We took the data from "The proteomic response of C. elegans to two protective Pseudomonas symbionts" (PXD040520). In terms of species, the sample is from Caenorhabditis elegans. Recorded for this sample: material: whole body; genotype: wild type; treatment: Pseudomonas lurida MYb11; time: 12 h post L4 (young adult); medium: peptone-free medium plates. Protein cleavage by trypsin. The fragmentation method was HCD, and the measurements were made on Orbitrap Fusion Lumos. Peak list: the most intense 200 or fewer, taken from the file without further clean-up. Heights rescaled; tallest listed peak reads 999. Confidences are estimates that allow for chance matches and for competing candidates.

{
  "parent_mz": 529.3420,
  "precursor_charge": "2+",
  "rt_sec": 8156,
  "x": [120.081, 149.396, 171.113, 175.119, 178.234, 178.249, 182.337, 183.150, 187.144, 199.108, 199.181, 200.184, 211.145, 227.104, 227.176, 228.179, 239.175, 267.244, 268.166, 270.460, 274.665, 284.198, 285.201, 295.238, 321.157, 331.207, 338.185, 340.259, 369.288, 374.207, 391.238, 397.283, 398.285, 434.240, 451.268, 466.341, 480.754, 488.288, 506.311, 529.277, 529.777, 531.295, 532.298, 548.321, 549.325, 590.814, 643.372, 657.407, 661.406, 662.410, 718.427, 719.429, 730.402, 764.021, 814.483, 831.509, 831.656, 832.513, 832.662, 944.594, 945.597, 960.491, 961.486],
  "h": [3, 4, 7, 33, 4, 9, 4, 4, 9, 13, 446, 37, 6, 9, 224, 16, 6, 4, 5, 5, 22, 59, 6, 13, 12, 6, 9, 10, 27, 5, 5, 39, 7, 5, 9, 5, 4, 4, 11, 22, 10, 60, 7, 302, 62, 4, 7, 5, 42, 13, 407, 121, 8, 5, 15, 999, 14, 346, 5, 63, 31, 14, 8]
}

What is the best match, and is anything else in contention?
1) IILGLPLYR: secure, 99%

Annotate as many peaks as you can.
int. LG at 171.113, y1 at 175.119, int. LP-28 at 183.150, a2 at 199.181, a2 M+1 at 200.184, int. LP at 211.145, b2 at 227.176, b2 M+1 at 228.179, int. GLP at 268.166, y4^2 at 274.665, int. ILG at 284.198, int. ILG M+1 at 285.201, y2-17 at 321.157, y5^2 at 331.207, y2 at 338.185, b3 at 340.259, a4 at 369.288, int. PLY at 374.207, b4 at 397.283, b4 M+1 at 398.285, y3-17 at 434.240, y3 at 451.268, y4-17 at 531.295, y4-17 M+1 at 532.298, y4 at 548.321, y4 M+1 at 549.325, y5 at 661.406, y5 M+1 at 662.410, y6 at 718.427, y6 M+1 at 719.429, y7-17 at 814.483, y7 at 831.509, y7 M+1 at 832.513, y8 at 944.594, y8 M+1 at 945.597

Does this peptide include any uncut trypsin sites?
The peptide contains none.

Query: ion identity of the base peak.
Assignment for m/z 831.509: y7, i.e. the last 7 residues (LGLPLYR), charge 1+.

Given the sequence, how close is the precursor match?
Theoretical m/z 529.3421; mass error -0.1 ppm.